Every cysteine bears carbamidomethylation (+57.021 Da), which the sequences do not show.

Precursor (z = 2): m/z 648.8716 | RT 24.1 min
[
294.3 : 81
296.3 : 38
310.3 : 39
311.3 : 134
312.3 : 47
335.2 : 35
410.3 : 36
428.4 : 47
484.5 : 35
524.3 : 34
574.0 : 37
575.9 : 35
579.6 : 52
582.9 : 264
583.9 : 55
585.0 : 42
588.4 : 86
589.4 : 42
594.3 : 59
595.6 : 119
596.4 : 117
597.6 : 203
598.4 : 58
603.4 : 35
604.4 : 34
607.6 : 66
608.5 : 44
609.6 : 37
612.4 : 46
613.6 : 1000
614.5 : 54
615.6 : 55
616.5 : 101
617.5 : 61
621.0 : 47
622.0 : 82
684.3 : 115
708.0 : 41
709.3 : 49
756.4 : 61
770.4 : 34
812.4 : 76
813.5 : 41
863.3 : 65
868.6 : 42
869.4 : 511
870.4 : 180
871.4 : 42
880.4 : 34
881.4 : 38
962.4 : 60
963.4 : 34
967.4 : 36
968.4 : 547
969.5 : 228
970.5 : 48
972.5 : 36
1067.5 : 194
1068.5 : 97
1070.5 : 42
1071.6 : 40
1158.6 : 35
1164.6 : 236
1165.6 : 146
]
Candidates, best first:
1. K[+4.0251]PVVGQCTIER[+6.0201] | firm, 99%
Calculated mass: 1295.7265 Da; Matched intensity: 46%; Protein match: Myoferlin (MYOF, Q9NZM1); Neutral mass: 1295.729 Da; Residues whose order the peaks leave open: T8-R11
Matched peaks: 311.3 [b3-H2O] | 410.3 [b4-H2O] | 428.4 [b4] | 524.3 [y4] | 582.9 [y10(2+)] | 684.3 [y5] | 756.4 [b7-NH3] | 812.4 [y6] | 813.5 [y6+i] | 869.4 [y7] | 870.4 [y7+i] | 968.4 [y8] | 969.5 [y8+i] | 1067.5 [y9] | 1068.5 [y9+i] | 1164.6 [y10] | 1165.6 [y10+i]

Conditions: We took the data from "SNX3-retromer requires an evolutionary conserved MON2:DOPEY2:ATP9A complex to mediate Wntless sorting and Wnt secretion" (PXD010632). Taxonomy: Homo sapiens. Recorded for this sample: strain: RPE-1; material: cell lysate; extract: GFP nanotrap immunoprecipitation; silac channels: GFP (light), GFP-SNX3 (medium), GFP-SNX12 (heavy). The enzyme used for digestion was trypsin. Mass spectrometer LTQ Orbitrap Velos, fragmentation CID. Low-resolution MS/MS; allow 0.5 m/z on fragment masses.